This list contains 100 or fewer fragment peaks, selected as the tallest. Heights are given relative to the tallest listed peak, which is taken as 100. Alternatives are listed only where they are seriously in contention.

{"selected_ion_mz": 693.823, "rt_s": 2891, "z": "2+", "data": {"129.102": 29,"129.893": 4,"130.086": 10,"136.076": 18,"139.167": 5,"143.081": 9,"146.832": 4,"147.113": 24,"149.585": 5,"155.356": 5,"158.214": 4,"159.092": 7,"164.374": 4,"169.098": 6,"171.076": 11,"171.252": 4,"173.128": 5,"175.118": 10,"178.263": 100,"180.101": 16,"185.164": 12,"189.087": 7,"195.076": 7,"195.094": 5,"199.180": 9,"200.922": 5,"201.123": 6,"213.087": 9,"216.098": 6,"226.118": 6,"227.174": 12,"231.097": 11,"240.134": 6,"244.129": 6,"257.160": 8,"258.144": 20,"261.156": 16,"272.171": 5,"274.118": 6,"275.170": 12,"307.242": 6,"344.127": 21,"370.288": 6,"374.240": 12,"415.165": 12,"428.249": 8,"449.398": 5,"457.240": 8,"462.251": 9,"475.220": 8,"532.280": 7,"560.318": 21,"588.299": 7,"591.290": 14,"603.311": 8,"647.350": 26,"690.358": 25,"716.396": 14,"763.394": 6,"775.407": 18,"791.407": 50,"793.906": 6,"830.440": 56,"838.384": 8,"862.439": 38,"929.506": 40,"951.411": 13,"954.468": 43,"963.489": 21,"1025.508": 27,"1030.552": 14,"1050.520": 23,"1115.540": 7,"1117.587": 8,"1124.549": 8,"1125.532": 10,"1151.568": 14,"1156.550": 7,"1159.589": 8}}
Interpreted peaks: 175.118 is y1, 462.251 is y3, 591.290 is y4, 690.358 is y5, 791.407 is y6, 954.468 is y7, 1025.508 is y8, 1156.550 is y9, 231.097 is b2, 213.087 is b2-H2O, 344.127 is b3-H2O, 415.165 is b4-H2O, 136.076 is imm. Y
Leading candidate: ETMAYTVEC[+71.0371]LR [0.75]; else something unlisted [0.25]

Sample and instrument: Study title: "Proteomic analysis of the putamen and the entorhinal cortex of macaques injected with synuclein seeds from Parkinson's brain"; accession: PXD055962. Recorded for this sample: organism: Papio (baboon). Digested with trypsin. Fragmentation was carried out by HCD, with Orbitrap Fusion Lumos as the instrument.